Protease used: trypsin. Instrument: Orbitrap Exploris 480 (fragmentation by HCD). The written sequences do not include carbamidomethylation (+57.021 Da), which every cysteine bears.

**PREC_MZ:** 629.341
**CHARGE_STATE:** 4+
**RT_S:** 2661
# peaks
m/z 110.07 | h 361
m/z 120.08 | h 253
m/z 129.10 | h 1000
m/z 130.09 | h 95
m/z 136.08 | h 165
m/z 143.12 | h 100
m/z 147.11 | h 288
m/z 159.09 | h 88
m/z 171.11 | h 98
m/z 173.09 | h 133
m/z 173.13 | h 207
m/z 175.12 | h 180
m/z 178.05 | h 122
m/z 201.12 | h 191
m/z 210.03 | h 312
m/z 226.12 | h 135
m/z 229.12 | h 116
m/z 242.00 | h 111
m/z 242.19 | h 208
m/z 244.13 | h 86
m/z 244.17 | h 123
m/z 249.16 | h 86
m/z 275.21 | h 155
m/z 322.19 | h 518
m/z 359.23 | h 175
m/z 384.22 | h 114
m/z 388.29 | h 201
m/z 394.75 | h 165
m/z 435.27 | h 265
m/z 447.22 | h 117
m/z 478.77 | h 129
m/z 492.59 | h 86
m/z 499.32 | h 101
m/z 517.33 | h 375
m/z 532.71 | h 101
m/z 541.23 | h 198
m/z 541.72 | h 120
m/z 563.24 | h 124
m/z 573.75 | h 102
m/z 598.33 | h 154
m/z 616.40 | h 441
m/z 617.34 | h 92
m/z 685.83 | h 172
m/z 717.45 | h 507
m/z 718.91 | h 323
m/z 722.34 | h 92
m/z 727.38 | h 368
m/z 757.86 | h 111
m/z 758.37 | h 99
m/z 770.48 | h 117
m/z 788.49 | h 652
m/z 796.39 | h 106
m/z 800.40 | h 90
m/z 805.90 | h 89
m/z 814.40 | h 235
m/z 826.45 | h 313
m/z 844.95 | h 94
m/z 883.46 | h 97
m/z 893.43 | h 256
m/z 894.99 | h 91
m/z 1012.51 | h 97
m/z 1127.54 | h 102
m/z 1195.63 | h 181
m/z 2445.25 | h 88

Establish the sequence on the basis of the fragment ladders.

From precursor m/z 629.341 and charge 4+, the neutral mass comes to 2513.335 Da.

y series, read from the C-terminus, beginning at water plus a proton (19.018):
y1 147.11: +128.09 = K
y2 275.21: +128.10 = K
y3 388.29: +113.08 = L/I
y4 517.33: +129.04 = E
y5 616.40: +99.07 = V
y6 717.45: +101.05 = T
y7 788.49: +71.04 = A
Remainder from the last y ion to MH+: 1725.85 = a stretch that the mass alone does not identify

b ions, from the N-terminus, starting at a proton (1.007):
b? 322.19: +321.18 = a stretch that the mass alone does not identify
b? 435.27: +113.08 = L/I
b? 598.33: +163.06 = Y
b? 727.38: +129.05 = E
b? 826.45: +99.07 = V
b? 883.46: +57.01 = G
b? 1012.51: +129.05 = E
b? 1127.54: +115.03 = D

Between the cleavages of b 1127.54 and y 788.49, by the precursor mass: 599.32 = a stretch that the mass alone does not identify

What the steps support is {321.18}LYEVGED{599.32}ATVELKK; they leave the rest open. L is written for L/I.

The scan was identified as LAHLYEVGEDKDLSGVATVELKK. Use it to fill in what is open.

321.18 Da is LAH, whose residues add up to 321.180.
599.32 Da is KDLSGV, whose residues add up to 599.328.
The peptide's calculated mass is 2513.338 Da.

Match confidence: secure, 99%
Peak annotations: {"y1-H2O": 129.10, "y7": 788.49, "b3": 322.19, "y6": 717.45, "y5": 616.40, "y4": 517.33, "b6": 727.38, "imm H": 110.07, "b7": 826.45, "y1": 147.11, "b4": 435.27, "b15++": 814.40, "internal-LK": 242.19, "internal-LS-CO": 173.13, "y3": 388.29, "internal-LS": 201.12, "y6++": 359.23, "b12++": 685.83, "imm Y": 136.08, "y7++": 394.75, "y2": 275.21, "b5": 598.33, "internal-AT": 173.09, "y7-H2O": 770.48, "internal-EV": 229.12, "b10": 1127.54, "y4-H2O": 499.32, "internal-VA-CO": 143.12, "internal-VA": 171.11, "b8": 883.46, "b9": 1012.51, "y1-NH3": 130.09, "y16++": 844.95, "internal-DK": 244.13}